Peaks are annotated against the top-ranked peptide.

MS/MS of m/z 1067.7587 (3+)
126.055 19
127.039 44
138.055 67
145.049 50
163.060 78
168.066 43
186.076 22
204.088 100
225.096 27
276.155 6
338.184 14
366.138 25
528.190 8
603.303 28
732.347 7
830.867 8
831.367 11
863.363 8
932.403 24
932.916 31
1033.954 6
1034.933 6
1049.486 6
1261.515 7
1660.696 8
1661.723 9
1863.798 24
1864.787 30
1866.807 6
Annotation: 276.155 = y2 | 603.303 = y5 | 732.347 = y6 | 1049.486 = y9 | 225.096 = b2 | 338.184 = b3 | 138.055 = oxonium HexNAc fragment | 168.066 = oxonium HexNAc-2H2O | 186.076 = oxonium HexNAc-H2O | 204.088 = oxonium HexNAc | 366.138 = oxonium HexHexNAc | 528.190 = oxonium Hex2HexNAc | 830.867 = Y0++ | 932.403 = Y1++ | 1033.954 = Y2++ | 1863.798 = Y1 | 831.367 = Y0++ M+1 | 1864.787 = Y1 M+1
Best candidate: SHIN[Glycan:HexNAc2Hex7]C[Carbamidomethyl]SVMEPTEEK (fairly confident)
Chemical formula: C125H205N21O71S2; Precursor mass error: +0.8 ppm; Bonds covered: 6 of 13; Protein match: Dipeptidyl peptidase 1 (Ctsc, P80067); Protein positions: 50-63; Order taken from the database: S1-H2, N4-C5, S6-M8, P10-E12, E13-K14

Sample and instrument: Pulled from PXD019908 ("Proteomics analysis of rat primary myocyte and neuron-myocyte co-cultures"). The sample analysed here came from Rattus norvegicus. Digestion was done with trypsin. The mass spectrometer was Q Exactive.